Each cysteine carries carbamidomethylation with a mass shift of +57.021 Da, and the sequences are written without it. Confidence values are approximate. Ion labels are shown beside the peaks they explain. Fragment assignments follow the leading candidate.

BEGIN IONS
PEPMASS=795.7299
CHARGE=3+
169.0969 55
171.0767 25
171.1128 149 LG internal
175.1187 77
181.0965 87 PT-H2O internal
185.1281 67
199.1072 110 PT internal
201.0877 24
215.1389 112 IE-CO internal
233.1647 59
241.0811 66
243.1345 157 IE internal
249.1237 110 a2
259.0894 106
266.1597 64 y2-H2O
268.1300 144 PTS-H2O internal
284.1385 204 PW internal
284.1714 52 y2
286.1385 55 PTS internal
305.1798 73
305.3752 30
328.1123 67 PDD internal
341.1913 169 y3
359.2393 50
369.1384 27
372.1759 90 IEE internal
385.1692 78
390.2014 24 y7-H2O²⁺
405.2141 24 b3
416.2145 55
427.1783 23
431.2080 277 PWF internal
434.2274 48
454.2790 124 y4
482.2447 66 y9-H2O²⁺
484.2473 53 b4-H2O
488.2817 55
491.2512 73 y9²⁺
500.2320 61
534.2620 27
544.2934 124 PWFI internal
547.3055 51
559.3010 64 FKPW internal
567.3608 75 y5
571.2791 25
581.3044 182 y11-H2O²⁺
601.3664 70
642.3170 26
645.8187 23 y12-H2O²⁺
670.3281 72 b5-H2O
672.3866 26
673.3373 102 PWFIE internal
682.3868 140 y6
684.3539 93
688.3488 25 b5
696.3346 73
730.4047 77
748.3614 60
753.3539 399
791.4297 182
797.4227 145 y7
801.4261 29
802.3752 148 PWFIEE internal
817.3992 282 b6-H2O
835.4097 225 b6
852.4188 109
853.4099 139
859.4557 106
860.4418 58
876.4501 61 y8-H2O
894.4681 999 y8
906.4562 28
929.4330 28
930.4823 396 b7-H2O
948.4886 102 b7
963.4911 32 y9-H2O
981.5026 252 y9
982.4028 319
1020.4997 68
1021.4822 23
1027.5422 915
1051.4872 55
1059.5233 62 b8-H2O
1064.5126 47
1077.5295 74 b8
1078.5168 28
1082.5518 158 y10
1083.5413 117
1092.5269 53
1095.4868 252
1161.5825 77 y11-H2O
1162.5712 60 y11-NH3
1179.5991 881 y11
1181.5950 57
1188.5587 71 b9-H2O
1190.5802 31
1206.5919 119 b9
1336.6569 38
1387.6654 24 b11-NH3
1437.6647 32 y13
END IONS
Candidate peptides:
* EFKPWFIEEPTSPDDILGHK, probability 0.99
Elemental formula: C112H161N25O33
Precursor error: -0.4 ppm
Share of listed intensity explained: 61%
Cleavages seen: 15 of 19
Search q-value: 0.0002
Taxon: Verticillium dahliae

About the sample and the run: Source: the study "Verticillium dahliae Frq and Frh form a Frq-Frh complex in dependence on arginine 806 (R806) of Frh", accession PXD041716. The sample derives from Verticillium dahliae JR2. Recorded for this sample: strain: JR2; material: mycelium; medium: simulated xylem medium; time: 2 days; extract: GFP pull-down eluate. Digestion enzyme: trypsin. Run on Q Exactive HF. Fragments with a clear isotope pattern were recalculated as singly charged ions.